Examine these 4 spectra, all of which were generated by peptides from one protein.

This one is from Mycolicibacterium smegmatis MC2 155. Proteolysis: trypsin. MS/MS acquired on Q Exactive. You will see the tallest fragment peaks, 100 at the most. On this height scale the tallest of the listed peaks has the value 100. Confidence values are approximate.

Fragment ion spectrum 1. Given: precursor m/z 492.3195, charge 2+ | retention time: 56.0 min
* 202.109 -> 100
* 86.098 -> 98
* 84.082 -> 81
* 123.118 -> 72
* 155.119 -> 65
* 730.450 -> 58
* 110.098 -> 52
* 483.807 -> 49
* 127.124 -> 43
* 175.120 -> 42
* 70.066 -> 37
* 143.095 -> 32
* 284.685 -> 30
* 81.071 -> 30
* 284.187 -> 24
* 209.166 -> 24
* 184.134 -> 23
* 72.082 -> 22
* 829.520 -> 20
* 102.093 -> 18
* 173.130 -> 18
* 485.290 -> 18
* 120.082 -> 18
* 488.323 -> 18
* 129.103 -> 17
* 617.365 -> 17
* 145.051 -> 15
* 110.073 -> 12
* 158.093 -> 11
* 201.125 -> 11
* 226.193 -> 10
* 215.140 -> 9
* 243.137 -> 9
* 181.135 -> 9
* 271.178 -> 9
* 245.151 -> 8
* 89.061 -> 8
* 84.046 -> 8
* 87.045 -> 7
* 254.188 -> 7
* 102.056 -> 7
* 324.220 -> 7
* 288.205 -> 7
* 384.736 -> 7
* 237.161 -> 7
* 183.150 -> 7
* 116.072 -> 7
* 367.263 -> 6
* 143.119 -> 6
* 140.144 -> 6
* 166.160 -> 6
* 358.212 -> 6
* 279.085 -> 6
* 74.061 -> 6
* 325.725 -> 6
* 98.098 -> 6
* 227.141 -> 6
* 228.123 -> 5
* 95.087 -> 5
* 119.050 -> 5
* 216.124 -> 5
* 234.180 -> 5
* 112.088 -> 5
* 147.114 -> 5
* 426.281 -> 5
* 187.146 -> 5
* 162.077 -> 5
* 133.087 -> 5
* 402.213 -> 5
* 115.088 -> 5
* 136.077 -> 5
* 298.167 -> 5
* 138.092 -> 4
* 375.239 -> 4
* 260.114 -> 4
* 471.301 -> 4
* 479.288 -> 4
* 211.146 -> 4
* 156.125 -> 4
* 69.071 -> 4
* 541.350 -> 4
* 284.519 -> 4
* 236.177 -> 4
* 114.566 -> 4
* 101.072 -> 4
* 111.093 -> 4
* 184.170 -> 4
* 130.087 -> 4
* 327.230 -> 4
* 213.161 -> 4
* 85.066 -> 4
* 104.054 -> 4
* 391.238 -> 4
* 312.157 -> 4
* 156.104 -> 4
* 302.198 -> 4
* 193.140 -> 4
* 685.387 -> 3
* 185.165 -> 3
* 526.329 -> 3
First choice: (+26.02)-KVLELSLR
Est. probability: 90%
Peak assignments:
  86.098 Imm-L/I
  84.082 Imm-K-NH3
  155.119 b1+
  730.450 y6+
  483.807 precursor-NH3++
  127.124 a1+
  175.120 y1+
  72.082 Imm-V
  829.520 y7+
  488.323 y4+
  617.365 y5+
  158.093 y1-NH3+
  226.193 a2+
  271.178 y2-NH3+
  84.046 Imm-E-H2O
  254.188 b2+
  102.056 Imm-E
  288.205 y2+
  237.161 b2-NH3+
  358.212 y3-NH3+
  112.088 Imm-R-NH3
  375.239 y3+
  471.301 y4-NH3+
  479.288 b4-NH3+
  236.177 b2-H2O+

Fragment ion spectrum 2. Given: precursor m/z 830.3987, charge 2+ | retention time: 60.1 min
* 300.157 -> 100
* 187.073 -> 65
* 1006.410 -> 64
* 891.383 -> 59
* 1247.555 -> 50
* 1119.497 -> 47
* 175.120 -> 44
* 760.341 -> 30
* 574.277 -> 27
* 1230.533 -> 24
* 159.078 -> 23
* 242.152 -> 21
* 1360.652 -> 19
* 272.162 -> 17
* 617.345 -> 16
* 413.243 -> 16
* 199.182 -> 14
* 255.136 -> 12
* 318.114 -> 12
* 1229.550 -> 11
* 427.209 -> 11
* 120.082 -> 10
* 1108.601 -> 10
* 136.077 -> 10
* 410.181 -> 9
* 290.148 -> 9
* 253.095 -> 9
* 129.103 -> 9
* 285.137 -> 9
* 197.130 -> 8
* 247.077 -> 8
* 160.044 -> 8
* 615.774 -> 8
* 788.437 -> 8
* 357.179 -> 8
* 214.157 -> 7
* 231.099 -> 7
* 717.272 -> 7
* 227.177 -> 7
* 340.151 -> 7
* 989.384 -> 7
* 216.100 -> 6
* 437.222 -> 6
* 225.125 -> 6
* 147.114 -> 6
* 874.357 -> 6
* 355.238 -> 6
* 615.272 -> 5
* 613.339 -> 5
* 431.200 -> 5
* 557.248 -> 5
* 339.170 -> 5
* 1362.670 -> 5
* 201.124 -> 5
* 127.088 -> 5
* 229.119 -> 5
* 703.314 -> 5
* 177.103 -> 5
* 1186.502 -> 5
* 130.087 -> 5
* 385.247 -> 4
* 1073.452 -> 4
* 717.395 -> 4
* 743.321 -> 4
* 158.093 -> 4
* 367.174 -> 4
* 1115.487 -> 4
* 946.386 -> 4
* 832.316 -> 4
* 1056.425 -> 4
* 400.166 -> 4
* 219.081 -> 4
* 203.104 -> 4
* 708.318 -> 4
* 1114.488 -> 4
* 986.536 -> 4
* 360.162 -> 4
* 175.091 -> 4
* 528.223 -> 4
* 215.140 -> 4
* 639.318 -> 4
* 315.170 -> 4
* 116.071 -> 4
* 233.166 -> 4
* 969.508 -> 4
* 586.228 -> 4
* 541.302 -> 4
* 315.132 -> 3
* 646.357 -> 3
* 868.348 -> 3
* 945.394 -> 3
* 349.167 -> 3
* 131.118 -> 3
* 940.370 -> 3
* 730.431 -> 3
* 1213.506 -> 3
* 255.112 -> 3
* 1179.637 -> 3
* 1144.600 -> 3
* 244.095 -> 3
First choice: DALIQIDMGEFHDR
Est. probability: 99%
Peak assignments:
  300.157 b3+
  187.073 b2+
  1006.410 y8+
  891.383 y7+
  1247.555 y10+
  1119.497 y9+
  175.120 y1+
  760.341 y6+
  574.277 y4+
  1230.533 y10-NH3+
  159.078 a2+
  242.152 internal IQ
  1360.652 y11+
  272.162 a3+
  413.243 b4+
  199.182 internal LI-CO
  318.114 internal MGE
  1229.550 y10-H2O+
  427.209 y3+
  120.082 Imm-F
  410.181 y3-NH3+
  290.148 y2+
  253.095 internal HD
  285.137 internal FH
  247.077 internal DM
  615.774 y10-NH3++
  357.179 internal QID
  214.157 internal IQ-CO
  227.177 internal LI
  989.384 y8-NH3+
  874.357 y7-NH3+
  355.238 internal LIQ
  615.272 y10-H2O++
  557.248 y4-NH3+
  201.124 internal ID-CO
  229.119 internal ID
  703.314 y5+
  385.247 a4+
  743.321 y6-NH3+
  158.093 y1-NH3+
  400.166 internal FHD
  219.081 internal DM-CO
  360.162 internal IDM
  541.302 b5+

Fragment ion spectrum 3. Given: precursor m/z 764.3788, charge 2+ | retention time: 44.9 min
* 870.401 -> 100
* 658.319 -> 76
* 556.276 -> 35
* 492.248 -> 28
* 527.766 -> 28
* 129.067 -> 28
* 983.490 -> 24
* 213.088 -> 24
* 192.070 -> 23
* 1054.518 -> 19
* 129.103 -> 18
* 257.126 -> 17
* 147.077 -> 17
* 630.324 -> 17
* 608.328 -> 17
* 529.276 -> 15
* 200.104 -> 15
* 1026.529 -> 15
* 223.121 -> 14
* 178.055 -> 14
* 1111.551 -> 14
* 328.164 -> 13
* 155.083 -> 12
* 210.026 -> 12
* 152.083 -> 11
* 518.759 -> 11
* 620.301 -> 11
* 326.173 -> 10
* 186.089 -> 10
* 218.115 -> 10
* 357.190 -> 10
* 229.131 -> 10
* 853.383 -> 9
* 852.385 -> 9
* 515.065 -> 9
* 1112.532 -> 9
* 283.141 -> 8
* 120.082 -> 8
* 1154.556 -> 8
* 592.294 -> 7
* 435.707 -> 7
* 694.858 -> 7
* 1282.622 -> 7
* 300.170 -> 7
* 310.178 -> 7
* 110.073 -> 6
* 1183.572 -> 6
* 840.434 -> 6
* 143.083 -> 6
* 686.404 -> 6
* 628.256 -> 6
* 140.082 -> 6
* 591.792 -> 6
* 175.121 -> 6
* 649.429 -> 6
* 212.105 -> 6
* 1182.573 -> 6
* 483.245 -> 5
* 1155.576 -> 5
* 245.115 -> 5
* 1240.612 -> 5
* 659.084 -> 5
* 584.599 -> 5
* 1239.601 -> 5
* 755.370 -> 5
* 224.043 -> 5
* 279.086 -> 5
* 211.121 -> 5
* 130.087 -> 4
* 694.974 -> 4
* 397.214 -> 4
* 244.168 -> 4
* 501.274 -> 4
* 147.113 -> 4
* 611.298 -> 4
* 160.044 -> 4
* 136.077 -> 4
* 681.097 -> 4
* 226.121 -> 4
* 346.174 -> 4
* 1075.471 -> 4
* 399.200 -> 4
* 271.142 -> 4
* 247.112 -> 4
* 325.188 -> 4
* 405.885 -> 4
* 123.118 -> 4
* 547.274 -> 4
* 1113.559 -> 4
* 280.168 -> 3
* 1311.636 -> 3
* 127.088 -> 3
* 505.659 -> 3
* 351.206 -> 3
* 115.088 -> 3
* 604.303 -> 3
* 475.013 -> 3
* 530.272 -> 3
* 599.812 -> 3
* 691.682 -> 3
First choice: RAETAEPDLAGAGAAGA
Est. probability: 99%
Peak assignments:
  870.401 b8+
  658.319 b6+
  556.276 b11++
  492.248 b9++
  527.766 b10++
  129.067 y2-H2O+
  983.490 b9+
  213.088 internal PD
  1054.518 b10+
  257.126 internal AGAG
  147.077 y2+
  630.324 a6+
  529.276 b5+
  200.104 y3-H2O+
  1026.529 a10+
  1111.551 b11+
  518.759 b10-H2O++
  620.301 b13++
  326.173 internal PDL
  186.089 internal GAG
  218.115 y3+
  357.190 b3+
  853.383 b8-NH3+
  852.385 b8-H2O+
  592.294 b12++ iso1
  435.707 b8++
  1282.622 y15-H2O+
  1183.572 b12+ iso1
  143.083 internal AA
  591.792 b12++
  1182.573 b12+
  483.245 b9-H2O++
  1240.612 b13+ iso1
  1239.601 b13+
  755.370 b7+
  211.121 b2-NH3+
  397.214 internal PDLA
  611.298 b13-H2O++
  346.174 y5+
  271.142 y4-H2O+
  547.274 b11-H2O++
  115.088 internal AA-CO

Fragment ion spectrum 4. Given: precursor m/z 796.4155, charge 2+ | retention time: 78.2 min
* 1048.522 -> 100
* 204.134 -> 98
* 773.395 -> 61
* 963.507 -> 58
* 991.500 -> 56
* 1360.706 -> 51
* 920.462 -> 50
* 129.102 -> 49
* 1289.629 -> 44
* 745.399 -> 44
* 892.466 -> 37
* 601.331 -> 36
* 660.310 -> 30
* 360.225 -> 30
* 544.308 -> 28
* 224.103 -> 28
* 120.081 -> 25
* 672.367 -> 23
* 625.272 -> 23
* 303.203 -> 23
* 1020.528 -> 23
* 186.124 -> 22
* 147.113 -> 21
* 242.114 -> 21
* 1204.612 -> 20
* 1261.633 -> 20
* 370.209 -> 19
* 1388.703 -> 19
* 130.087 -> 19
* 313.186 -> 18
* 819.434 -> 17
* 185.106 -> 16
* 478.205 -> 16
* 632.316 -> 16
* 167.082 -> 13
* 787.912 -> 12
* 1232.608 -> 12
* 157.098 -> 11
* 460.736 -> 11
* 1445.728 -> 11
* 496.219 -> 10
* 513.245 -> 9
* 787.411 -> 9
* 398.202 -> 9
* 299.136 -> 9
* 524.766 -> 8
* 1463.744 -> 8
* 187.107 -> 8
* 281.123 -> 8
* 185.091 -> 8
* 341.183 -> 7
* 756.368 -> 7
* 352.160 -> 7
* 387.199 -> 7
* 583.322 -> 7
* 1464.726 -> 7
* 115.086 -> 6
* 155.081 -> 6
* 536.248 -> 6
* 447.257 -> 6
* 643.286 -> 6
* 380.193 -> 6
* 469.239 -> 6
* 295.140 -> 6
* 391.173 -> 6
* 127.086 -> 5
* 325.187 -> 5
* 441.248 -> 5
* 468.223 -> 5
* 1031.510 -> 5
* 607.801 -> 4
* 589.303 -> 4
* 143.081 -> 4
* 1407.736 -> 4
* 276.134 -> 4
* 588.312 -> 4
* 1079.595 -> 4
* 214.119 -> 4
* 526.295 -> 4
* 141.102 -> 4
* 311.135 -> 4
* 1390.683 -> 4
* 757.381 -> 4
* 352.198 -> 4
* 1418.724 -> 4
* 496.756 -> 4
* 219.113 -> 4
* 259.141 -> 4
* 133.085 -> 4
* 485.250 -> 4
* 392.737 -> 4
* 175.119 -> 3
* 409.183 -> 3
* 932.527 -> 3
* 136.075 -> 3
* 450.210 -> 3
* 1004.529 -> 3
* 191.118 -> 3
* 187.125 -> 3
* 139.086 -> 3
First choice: (+27.99)-RPSGSFIFAGPSGVGK
Est. probability: 90%
Peak assignments:
  1048.522 b10+
  204.134 y2+
  773.395 b7+
  963.507 a9+
  991.500 b9+
  1360.706 a14+
  920.462 b8+
  129.102 y1-H2O+
  1289.629 b13+
  745.399 a7+
  892.466 a8+
  601.331 y7+
  660.310 b6+
  360.225 y4+
  544.308 y6+
  224.103 internal PSG-H2O
  120.081 Imm-F
  672.367 y8+
  303.203 y3+
  1020.528 a10+
  186.124 y2-H2O+
  147.113 y1+
  242.114 internal PSG
  1204.612 a12+
  1261.633 a13+
  1388.703 b14+
  130.087 y1-NH3+
  819.434 y9+
  185.106 b1+
  632.316 a6+
  167.082 internal PS-H2O
  787.912 precursor-H2O++ iso1
  1232.608 b12+
  157.098 internal GV
  460.736 b8++
  1445.728 b15+
  496.219 b5-NH3+
  513.245 b5+
  787.411 precursor-H2O++
  398.202 internal PSGVG
  299.136 internal GPSG
  524.766 b10++
  187.107 y2-NH3+
  185.091 internal PS
  341.183 internal PSGV
  756.368 b7-NH3+
  352.160 b3-NH3+
  583.322 y7-H2O+
  155.081 internal GP
  447.257 y5+
  643.286 b6-NH3+
  127.086 internal GP-CO
  607.801 b12-H2O++
  589.303 internal PSGSFI
  1407.736 y15+
  276.134 internal FAG
  1079.595 y11+
  214.119 internal GVG
  526.295 y6-H2O+
  219.113 internal FA
  485.250 a5+
  409.183 b4-NH3+
  932.527 y10+
  191.118 internal FA-CO
  187.125 y2-H2O+ iso1

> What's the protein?
ATP-dependent Clp protease ATP-binding subunit ClpC1 (clpC1, A0R574).

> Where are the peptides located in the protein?
KVLELSLR (86-93), RPSGSFIFAGPSGVGK (544-559), DALIQIDMGEFHDR (575-588), RAETAEPDLAGAGAAGA (826-842).

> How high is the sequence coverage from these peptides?
Coverage by residue: 55 of 848 (6%).